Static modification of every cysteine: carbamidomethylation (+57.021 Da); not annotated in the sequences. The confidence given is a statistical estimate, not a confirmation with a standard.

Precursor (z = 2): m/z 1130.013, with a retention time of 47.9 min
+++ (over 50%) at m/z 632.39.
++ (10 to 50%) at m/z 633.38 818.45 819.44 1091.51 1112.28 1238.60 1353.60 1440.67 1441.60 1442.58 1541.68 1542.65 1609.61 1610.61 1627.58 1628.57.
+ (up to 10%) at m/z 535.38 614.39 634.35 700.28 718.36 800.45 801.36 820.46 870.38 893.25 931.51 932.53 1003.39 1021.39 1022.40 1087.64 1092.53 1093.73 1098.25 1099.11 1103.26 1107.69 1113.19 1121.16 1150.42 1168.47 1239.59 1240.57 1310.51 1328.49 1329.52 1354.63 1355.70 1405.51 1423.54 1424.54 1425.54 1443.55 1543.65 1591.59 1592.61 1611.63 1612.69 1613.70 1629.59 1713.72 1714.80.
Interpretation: ISDDDTATSDFCLWPSTLSK
Certainty: 99%
Modifications: only the fixed ones; Calculated monoisotopic mass: 2258.0049 Da; Intensity explained: 81%; Bonds covered: 11 of 19; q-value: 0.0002; Observed mass: 2258.011 Da; Stretches of unproven order: I1-D5, S16-K20
Annotation: 535.38 y5 | 632.39 y6 | 818.45 y7 | 931.51 y8 | 1091.51 y9 | 1238.60 y10 | 1353.60 y11 | 1440.67 y12 | 1541.68 y13 | 1612.69 y14 | 1713.72 y15 | 718.36 b7 | 1021.39 b10 | 1168.47 b11 | 1328.49 b12 | 1441.60 b13 | 1627.58 b14 | 614.39 y6-H2O | 800.45 y7-H2O | 700.28 b7-H2O | 1003.39 b10-H2O | 1150.42 b11-H2O | 1310.51 b12-H2O | 1423.54 b13-H2O | 1609.61 b14-H2O | 1121.16 parent-H2O 2+ | 633.38 y6 isotope | 932.53 y8 isotope | 1022.40 b10 isotope | 1092.53 y9 isotope | 1239.59 y10 isotope | 1329.52 b12 isotope | 1354.63 y11 isotope | 1442.58 b13 isotope | 1542.65 y13 isotope | 1610.61 b14-H2O isotope | 1613.70 y14 isotope | 1628.57 b14 isotope | 1714.80 y15 isotope

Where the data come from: Recorded for this sample: run type: standard; material: synthetic tryptic peptide pool. Fragment spectra were generated by CID and measured on Orbitrap Fusion ETD. Fragments were measured at unit resolution, so match them within 0.5 m/z. The sample consists of synthetic peptides.